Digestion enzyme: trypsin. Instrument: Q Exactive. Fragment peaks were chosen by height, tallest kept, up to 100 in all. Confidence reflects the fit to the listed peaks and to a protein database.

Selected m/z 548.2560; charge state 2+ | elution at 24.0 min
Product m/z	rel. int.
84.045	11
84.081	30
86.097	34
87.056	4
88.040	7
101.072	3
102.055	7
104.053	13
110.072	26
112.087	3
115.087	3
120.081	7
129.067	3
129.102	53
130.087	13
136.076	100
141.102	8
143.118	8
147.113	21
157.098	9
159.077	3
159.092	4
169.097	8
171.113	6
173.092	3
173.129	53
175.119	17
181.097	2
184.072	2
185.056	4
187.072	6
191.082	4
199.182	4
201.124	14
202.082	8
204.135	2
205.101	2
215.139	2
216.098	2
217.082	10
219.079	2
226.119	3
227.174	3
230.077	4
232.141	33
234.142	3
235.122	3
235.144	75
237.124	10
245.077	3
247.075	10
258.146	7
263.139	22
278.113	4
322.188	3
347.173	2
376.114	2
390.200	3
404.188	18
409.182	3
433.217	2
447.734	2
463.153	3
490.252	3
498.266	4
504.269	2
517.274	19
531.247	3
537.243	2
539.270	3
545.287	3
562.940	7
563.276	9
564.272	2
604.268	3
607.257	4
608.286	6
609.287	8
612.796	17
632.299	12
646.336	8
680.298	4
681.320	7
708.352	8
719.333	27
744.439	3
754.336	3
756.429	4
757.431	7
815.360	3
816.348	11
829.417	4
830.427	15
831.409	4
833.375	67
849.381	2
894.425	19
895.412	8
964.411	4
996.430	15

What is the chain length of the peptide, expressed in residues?
10 residues.

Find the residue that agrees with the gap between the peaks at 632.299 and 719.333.
Between the peaks lies a gap of 87.034, matching serine (S), for which the residue mass is 87.032.

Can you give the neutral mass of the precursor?
1094.497 Da = 2 × (m/z − 1.00728).

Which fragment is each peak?
mz,ion
175.12,y1
232.14,y2
404.19,y4
517.27,y5
632.30,y6
719.33,y7
833.38,y8
996.43,y9
263.14,b2
815.36,y8-18
816.35,y8-17
235.14,a2
143.12,internal LG-28
171.11,internal LG
184.07,internal NS-18
202.08,internal NS
230.08,internal GDG
278.11,internal YN
86.10,immonium L/I
87.06,immonium N
88.04,immonium D
112.09,immonium R-17
136.08,immonium Y

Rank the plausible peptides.
1. VYNSDLGDGR 0.99

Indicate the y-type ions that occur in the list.
y1, y2, y4, y5, y6, y7, y8 and y9.